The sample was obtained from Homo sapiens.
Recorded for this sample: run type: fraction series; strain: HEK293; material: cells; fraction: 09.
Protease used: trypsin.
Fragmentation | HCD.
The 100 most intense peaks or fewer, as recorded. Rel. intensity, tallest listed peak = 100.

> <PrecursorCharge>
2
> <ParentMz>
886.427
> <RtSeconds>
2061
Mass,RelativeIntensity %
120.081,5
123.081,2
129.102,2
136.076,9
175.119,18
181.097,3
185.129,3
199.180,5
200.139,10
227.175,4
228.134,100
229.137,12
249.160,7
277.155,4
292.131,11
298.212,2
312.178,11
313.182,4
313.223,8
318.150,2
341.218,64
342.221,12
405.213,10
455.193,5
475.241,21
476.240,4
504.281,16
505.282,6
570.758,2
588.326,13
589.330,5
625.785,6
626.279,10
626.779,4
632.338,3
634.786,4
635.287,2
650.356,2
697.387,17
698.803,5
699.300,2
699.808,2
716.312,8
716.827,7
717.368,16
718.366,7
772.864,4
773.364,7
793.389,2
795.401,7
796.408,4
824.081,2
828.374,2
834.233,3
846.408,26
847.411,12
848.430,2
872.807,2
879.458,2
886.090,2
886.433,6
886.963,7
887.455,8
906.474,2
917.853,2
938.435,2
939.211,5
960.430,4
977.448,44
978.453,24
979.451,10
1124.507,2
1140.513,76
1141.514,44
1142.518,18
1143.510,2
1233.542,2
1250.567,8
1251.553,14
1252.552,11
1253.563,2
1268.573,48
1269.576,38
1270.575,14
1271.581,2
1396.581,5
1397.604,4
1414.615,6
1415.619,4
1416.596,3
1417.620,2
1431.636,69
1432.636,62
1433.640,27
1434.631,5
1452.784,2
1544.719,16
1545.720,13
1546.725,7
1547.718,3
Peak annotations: 175.12 = y1 +R; 312.18 = y2 +H; 475.24 = y3 +Y; 588.33 = y4 +I; 717.37 = y5 +E; 846.41 = y6 +E; 977.45 = y7 +M; 1140.51 = y8 +Y; 570.76 = y8++; 1268.57 = y9 +Q; 634.79 = y9++; 1431.64 = y10 +Y; 1544.72 = y11 +I; 772.86 = y11++; 228.13 = b2 +[Carbamyl]-AI; 341.22 = b3 +I; 504.28 = b4 +Y; 632.34 = b5 +Q; 795.40 = b6 +Y; 960.43 = y7-NH3; 1250.57 = y9-H2O; 1251.55 = y9-NH3; 625.79 = y9-H2O++; 626.28 = y9-NH3++; 1414.62 = y10-NH3; 200.14 = a2; 313.22 = a3; 199.18 = int(II-CO); 227.18 = int(II); 249.16 = int(IY-CO); 277.16 = int(IY); 292.13 = int(YQ); 405.21 = int(IYQ); 455.19 = int(YQY); 136.08 = Imm-Y; 229.14 = b2 13C; 313.18 = y2 13C; 342.22 = b3 13C; 476.24 = y3 13C; 505.28 = b4 13C; 589.33 = y4 13C; 626.78 = y9-NH3++ 13C; 635.29 = y9++ 13C; 718.37 = y5 13C; 773.36 = y11++ 13C; 796.41 = b6 13C; 847.41 = y6 13C; 978.45 = y7 13C; 979.45 = y7 13C2; 1141.51 = y8 13C; 1142.52 = y8 13C2; 1252.55 = y9-NH3 13C; 1253.56 = y9-NH3 13C2; 1269.58 = y9 13C; 1270.58 = y9 13C2; 1271.58 = y9 13C3; 1415.62 = y10-NH3 13C; 1432.64 = y10 13C; 1433.64 = y10 13C2; 1434.63 = y10 13C3; 1545.72 = y11 13C; 1546.73 = y11 13C2; 1547.72 = y11 13C3
Candidate sequences:
* [Carbamyl]-AIIYQYMEEIYHR	99%
Monoisotopic mass: 1770.8399 Da
Bonds covered: 11 of 12
Protein match: Squalene synthase (FDFT1, P37268)
Species: Homo sapiens
Neutral mass: 1770.839 Da
Stretches of unproven order: A1-I2